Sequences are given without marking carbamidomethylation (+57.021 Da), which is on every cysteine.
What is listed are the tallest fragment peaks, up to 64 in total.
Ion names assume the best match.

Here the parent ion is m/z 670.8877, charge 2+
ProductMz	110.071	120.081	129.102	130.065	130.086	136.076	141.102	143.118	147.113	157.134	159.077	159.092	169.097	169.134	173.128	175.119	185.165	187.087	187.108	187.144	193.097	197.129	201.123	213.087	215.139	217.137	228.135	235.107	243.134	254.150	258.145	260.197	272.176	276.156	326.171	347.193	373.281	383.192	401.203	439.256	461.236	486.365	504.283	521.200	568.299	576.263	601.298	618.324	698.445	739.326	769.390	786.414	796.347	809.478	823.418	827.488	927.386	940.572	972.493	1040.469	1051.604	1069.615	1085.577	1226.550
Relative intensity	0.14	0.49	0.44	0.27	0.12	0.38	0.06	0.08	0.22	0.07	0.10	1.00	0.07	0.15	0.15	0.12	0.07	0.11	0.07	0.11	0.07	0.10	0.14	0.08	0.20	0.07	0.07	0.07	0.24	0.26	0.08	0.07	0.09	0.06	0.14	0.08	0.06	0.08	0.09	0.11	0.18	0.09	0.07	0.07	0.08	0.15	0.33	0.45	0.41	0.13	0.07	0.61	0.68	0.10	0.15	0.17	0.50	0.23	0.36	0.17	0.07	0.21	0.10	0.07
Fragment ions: y(1) +K at 147.113; y(2) +L at 260.197; y(3) +L at 373.281; y(4) +L at 486.365; y(6) +PD at 698.445; y(7) +E at 827.488; y(8) +I at 940.572; y(9) +E at 1069.615; b(2) +GT at 159.077; b(4) +IE at 401.203; y(1)-H2O at 129.102; y(1)-NH3 at 130.086; y(7)-H2O at 809.478; y(9)-H2O at 1051.604; b(3)-H2O at 254.150; b(4)-H2O at 383.192
Peptide call: GTIEIEPDLLLK (99%)
Formula: C61H105N13O20 | Matched intensity: 23% | Bond coverage: 9 of 11 | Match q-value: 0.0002 | Precursor neutral mass: 1339.761 Da | Specificity: one end was not made by the enzyme | Order not shown by the fragments: G1-T2, P7-D8

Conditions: The protease here was trypsin. Fragmentation: HCD; instrument: Orbitrap Exploris 480.